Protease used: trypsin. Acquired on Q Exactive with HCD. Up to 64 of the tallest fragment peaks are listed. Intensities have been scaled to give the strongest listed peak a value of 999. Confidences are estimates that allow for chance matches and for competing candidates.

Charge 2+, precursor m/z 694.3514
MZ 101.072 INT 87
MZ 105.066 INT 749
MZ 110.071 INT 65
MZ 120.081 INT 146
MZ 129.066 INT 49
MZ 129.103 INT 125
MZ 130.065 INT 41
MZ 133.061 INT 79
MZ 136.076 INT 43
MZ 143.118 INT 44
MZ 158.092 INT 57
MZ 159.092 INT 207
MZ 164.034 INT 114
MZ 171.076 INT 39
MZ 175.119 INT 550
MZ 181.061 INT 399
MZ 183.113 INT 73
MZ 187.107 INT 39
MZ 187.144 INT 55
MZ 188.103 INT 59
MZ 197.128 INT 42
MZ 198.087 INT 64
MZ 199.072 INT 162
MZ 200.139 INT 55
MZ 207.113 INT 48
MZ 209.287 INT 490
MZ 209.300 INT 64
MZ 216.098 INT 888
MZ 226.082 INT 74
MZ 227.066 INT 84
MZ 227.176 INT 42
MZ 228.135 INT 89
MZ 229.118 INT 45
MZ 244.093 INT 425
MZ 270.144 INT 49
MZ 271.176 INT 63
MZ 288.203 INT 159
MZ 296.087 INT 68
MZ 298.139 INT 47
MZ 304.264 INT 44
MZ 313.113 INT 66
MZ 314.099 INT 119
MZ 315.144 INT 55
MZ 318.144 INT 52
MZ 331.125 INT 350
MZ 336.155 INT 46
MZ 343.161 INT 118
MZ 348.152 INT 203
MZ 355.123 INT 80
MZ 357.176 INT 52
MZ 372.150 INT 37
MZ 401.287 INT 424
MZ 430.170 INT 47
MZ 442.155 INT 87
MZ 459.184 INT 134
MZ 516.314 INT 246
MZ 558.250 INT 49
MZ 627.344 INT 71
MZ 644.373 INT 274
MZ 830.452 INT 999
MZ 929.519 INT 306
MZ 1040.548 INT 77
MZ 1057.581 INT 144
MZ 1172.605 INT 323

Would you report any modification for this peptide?
None.

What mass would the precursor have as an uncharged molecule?
Neutral mass: 1386.688 Da; formula: (m/z − 1.00728) × 2.

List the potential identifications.
SQDQVWQDLLR
Estimated probability: 99%

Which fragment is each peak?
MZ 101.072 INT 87 imm Q
MZ 105.066 INT 749 n/a
MZ 110.071 INT 65 n/a
MZ 120.081 INT 146 n/a
MZ 129.066 INT 49 n/a
MZ 129.103 INT 125 n/a
MZ 130.065 INT 41 n/a
MZ 133.061 INT 79 n/a
MZ 136.076 INT 43 n/a
MZ 143.118 INT 44 n/a
MZ 158.092 INT 57 y1-NH3+
MZ 159.092 INT 207 imm W
MZ 164.034 INT 114 n/a
MZ 171.076 INT 39 n/a
MZ 175.119 INT 550 y1+
MZ 181.061 INT 399 n/a
MZ 183.113 INT 73 n/a
MZ 187.107 INT 39 n/a
MZ 187.144 INT 55 n/a
MZ 188.103 INT 59 a2+
MZ 197.128 INT 42 n/a
MZ 198.087 INT 64 b2-H2O+
MZ 199.072 INT 162 b2-NH3+
MZ 200.139 INT 55 internal QV-CO
MZ 207.113 INT 48 n/a
MZ 209.287 INT 490 n/a
MZ 209.300 INT 64 n/a
MZ 216.098 INT 888 b2+
MZ 226.082 INT 74 n/a
MZ 227.066 INT 84 n/a
MZ 227.176 INT 42 internal LL
MZ 228.135 INT 89 internal QV
MZ 229.118 INT 45 internal DL
MZ 244.093 INT 425 internal QD
MZ 270.144 INT 49 n/a
MZ 271.176 INT 63 y2-NH3+
MZ 288.203 INT 159 y2+
MZ 296.087 INT 68 n/a
MZ 298.139 INT 47 n/a
MZ 304.264 INT 44 n/a
MZ 313.113 INT 66 b3-H2O+
MZ 314.099 INT 119 b3-NH3+
MZ 315.144 INT 55 internal WQ
MZ 318.144 INT 52 n/a
MZ 331.125 INT 350 b3+
MZ 336.155 INT 46 n/a
MZ 343.161 INT 118 internal DQV
MZ 348.152 INT 203 n/a
MZ 355.123 INT 80 n/a
MZ 357.176 INT 52 internal QDL
MZ 372.150 INT 37 internal QDQ
MZ 401.287 INT 424 y3+
MZ 430.170 INT 47 internal WQD
MZ 442.155 INT 87 b4-NH3+
MZ 459.184 INT 134 b4+
MZ 516.314 INT 246 y4+
MZ 558.250 INT 49 b5+
MZ 627.344 INT 71 y5-NH3+
MZ 644.373 INT 274 y5+
MZ 830.452 INT 999 y6+
MZ 929.519 INT 306 y7+
MZ 1040.548 INT 77 y8-NH3+
MZ 1057.581 INT 144 y8+
MZ 1172.605 INT 323 y9+

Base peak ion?
The ion observed at m/z 830.452 is y6+. It represents the last 6 residues (WQDLLR), charge 1+.